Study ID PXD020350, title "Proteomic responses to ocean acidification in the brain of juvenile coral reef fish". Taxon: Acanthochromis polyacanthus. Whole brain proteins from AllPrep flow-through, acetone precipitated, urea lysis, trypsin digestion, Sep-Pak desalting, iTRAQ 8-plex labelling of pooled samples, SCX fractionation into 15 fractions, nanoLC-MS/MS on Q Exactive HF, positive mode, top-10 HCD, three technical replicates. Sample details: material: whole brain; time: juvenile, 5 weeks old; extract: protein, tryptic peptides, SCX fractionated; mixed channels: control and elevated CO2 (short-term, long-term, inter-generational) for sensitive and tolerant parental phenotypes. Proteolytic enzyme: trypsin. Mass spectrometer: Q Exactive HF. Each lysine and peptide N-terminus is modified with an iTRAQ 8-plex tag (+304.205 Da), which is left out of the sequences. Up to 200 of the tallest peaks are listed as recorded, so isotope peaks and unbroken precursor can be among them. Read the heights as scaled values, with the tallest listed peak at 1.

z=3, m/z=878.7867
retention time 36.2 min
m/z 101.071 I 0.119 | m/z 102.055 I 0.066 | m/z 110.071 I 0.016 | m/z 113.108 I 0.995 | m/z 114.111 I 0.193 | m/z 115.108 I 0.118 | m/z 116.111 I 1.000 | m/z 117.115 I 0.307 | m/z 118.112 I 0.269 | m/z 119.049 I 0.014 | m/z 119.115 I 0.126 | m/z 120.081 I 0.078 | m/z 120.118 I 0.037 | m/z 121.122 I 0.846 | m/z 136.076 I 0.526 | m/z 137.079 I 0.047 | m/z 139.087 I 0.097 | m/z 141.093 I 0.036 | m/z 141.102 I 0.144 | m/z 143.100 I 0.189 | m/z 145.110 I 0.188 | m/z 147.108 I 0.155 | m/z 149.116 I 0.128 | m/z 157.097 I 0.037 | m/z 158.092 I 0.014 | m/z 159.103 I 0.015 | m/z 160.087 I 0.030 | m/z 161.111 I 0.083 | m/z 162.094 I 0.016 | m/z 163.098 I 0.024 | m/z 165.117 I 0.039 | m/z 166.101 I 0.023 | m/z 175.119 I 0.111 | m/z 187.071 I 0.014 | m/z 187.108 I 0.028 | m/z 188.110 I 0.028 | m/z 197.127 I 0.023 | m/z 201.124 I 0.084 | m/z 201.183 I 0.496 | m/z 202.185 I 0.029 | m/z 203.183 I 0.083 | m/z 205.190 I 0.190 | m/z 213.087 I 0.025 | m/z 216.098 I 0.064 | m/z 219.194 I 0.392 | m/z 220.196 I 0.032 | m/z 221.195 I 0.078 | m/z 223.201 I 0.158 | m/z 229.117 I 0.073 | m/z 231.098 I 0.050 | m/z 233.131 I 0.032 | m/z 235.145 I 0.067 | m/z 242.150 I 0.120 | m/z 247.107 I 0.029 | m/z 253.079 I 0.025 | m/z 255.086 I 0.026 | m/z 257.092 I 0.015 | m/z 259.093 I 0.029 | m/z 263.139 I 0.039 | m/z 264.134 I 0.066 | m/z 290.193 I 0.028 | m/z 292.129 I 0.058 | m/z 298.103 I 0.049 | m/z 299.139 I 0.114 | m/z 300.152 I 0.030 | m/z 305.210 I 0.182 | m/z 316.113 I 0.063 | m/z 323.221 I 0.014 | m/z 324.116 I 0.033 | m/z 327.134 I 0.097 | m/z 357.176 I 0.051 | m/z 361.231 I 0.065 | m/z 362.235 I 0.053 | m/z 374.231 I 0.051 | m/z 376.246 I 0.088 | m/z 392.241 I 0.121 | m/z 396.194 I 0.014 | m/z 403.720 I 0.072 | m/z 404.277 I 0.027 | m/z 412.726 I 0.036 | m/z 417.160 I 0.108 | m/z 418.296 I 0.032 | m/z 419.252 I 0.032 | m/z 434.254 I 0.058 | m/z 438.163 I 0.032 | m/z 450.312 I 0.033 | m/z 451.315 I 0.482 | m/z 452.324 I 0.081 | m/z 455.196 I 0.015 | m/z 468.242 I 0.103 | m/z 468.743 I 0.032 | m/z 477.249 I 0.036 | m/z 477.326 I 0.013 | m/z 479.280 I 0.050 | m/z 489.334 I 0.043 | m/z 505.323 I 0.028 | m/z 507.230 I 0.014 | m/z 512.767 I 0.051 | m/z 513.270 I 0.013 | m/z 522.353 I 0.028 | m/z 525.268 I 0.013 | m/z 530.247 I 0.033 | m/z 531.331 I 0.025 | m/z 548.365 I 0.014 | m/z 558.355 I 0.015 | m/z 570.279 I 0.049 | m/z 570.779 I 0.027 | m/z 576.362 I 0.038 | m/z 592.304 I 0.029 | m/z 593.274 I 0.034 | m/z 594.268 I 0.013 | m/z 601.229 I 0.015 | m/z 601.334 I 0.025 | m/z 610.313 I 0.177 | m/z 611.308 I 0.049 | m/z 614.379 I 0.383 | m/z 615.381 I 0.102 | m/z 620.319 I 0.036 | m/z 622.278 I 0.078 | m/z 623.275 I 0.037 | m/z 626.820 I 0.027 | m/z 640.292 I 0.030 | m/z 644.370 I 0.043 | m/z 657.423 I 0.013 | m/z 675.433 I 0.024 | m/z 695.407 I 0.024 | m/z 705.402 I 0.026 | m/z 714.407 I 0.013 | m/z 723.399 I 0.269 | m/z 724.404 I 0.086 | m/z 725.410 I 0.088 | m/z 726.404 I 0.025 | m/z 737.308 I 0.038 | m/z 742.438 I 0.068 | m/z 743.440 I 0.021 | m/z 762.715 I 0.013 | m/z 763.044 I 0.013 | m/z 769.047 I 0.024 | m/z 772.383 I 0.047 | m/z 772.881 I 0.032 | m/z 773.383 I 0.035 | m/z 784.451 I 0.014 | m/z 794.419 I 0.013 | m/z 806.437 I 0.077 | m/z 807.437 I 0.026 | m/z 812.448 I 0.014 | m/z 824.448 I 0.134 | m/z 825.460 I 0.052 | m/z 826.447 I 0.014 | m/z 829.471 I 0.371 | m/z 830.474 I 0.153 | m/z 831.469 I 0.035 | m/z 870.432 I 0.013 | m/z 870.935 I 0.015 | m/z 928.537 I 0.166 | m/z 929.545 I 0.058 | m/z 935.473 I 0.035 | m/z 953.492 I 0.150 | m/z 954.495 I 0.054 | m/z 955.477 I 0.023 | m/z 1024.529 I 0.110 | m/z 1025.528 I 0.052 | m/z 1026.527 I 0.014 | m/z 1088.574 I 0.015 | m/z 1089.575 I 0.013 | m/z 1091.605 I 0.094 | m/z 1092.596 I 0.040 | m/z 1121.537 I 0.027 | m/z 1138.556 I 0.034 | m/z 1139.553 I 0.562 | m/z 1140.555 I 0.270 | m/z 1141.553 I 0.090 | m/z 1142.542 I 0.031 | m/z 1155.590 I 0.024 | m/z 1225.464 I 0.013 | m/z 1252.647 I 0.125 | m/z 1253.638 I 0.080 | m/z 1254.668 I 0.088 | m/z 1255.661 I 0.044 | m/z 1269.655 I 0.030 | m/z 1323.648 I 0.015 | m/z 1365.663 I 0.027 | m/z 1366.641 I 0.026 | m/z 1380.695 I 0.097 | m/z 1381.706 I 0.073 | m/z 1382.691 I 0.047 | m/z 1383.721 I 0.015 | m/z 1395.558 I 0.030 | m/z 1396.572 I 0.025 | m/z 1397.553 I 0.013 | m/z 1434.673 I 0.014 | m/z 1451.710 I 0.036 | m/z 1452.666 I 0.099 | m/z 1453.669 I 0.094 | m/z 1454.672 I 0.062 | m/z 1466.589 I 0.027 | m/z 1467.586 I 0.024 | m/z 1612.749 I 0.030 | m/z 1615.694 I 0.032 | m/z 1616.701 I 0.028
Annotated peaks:
451.315	y1
614.379	y2
742.438	y3
829.471	y4
928.537	y5
1091.605	y6
1254.668	y7
392.241	b1
479.280	b2
610.313	b3
723.399	b4
824.448	b5
953.492	b6
1024.529	b7
1139.553	b8
1252.647	b9
1380.695	b10
725.410	y3-NH3
812.448	y4-NH3
592.304	b3-H2O
806.437	b5-H2O
935.473	b6-H2O
1121.537	b8-H2O
695.407	a4
187.071	internal AD
187.108	internal VS
201.124	internal DL-CO
213.087	internal TE-H2O
216.098	internal SQ
229.117	internal DL
231.098	internal TE
235.145	internal YV-CO
242.150	internal LQ
263.139	internal YV
264.134	internal QY-CO
292.129	internal QY
298.103	internal EAD-H2O
299.139	internal YY-CO
316.113	internal EAD
327.134	internal YY
357.176	internal DLQ
417.160	internal TEAD
101.071	imm Q
102.055	imm E
136.076	imm Y
305.210	whole tag
113.108	reporter ion
114.111	reporter ion
115.108	reporter ion
116.111	reporter ion
117.115	reporter ion
118.112	reporter ion
119.115	reporter ion
120.118	reporter ion
121.122	reporter ion
137.079	imm Y 13C
615.381	y2 13C
724.404	b4 13C
743.440	y3 13C
807.437	b5-H2O 13C
830.474	y4 13C
929.545	y5 13C
954.495	b6 13C
1025.528	b7 13C
1026.527	b7 13C2
1140.555	b8 13C
1141.553	b8 13C2
1255.661	y7 13C
1381.706	b10 13C
Candidate peptides:
1. SSMLTEADLQYYVSQYK | 99%
Modifications: only the fixed ones
Formula: C104[13C]14H184N26[15N]2O37S
Precursor error: -4.8 ppm
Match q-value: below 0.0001
Taxon: Acanthochromis polyacanthus
Precursor neutral mass: 2633.338 Da
Residues whose order the peaks leave open: none